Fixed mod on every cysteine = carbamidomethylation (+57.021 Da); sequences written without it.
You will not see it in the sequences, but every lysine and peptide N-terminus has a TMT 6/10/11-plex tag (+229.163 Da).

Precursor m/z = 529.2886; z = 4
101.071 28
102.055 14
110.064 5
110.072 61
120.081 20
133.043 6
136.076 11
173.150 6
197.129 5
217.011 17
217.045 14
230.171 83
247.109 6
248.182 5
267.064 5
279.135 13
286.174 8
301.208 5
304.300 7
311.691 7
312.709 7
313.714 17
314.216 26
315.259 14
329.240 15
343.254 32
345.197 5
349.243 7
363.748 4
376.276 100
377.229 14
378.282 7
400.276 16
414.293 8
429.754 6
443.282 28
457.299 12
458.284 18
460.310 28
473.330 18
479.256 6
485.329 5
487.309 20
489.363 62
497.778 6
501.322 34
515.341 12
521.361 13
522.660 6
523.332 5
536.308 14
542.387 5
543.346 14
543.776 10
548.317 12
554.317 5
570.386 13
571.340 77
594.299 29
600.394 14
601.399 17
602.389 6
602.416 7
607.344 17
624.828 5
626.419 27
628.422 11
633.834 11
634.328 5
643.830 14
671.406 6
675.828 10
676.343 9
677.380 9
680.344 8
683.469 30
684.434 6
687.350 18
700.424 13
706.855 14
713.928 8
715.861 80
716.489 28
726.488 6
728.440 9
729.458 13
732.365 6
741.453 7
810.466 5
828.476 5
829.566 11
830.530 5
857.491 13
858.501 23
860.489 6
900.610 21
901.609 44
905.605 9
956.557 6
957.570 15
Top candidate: VNQIGSVTESLQACK with a sodium ion in place of a proton (+21.982 Da); the site is not settled
P(correct): 0.55
Could also be: VNQIGSVTESIQACK and a sodium ion in place of a proton (+21.982 Da), position not fixed by the fragments (0.35)
Observed mass: 2113.125 Da
Matched peaks (best match): 376.28 y1 | 230.17 tag ion | 715.86 y11 2+ | 571.34 b3 | 594.30 y8 2+ | 443.28 b2 | 101.07 immonium Q | 687.35 y10 2+ | 607.34 y3 | 329.24 b1 | 536.31 y2 | 543.35 a3 | 643.83 y9 2+ | 706.86 y11-H2O 2+ | 543.78 y7 2+ | 741.45 b5 | 133.04 immonium C(cam) | 554.32 b3-NH3 | 810.47 b6-H2O | 828.48 b6

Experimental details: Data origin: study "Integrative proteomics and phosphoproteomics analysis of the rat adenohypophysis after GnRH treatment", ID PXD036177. Organism of origin: Rattus norvegicus. Sample details: material: adenohypophysis; multiplexed conditions: negative control and GnRH (gonadorelin) treated. Protein cleavage by trypsin. Note that the data were acquired on Q Exactive HF with HCD fragmentation.